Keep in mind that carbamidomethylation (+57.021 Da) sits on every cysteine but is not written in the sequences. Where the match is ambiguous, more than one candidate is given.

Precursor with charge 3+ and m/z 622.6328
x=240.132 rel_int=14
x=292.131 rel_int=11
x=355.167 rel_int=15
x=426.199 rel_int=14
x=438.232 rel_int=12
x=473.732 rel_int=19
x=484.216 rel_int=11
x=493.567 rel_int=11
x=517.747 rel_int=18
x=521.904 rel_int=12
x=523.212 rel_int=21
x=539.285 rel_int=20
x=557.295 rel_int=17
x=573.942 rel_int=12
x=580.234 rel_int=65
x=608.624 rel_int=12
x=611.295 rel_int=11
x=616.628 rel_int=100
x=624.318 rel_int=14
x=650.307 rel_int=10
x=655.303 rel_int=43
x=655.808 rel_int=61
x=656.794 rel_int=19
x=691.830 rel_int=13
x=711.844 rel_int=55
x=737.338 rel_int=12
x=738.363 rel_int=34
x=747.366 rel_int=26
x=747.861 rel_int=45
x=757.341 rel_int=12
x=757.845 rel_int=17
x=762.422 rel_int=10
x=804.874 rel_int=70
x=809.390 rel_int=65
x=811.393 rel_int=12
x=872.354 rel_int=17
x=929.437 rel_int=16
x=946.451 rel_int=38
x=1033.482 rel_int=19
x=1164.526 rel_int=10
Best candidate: EKDALFESHANWYQK
Reliability: very high
Molecular formula: C85H120N22O26; Precursor mass error: +1.2 ppm; Matched intensity: 70%; Cleavages seen: 10 of 14; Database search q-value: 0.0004; Measured neutral mass: 1864.877 Da
Ion assignments: 438.23 is y3, 624.32 is y4, 738.36 is y5, 809.39 is y6, 946.45 is y7, 473.73 is y7++, 1033.48 is y8, 655.30 is y10++, 711.84 is y11++, 747.37 is y12++, 804.87 is y13++, 557.30 is b5, 929.44 is y7-NH3, 240.13 is b2-H2O, 355.17 is b3-H2O, 426.20 is b4-H2O, 539.29 is b5-H2O, 616.63 is p-H2O+++, 292.13 is YQ internal, 655.81 is y10++ 13C, 747.86 is y12++ 13C

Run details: The analysed material came from Adineta vaga. Conditions of this sample: material: whole animal soluble protein extract. Enzyme: trypsin. For these measurements the instrument was timsTOF Pro.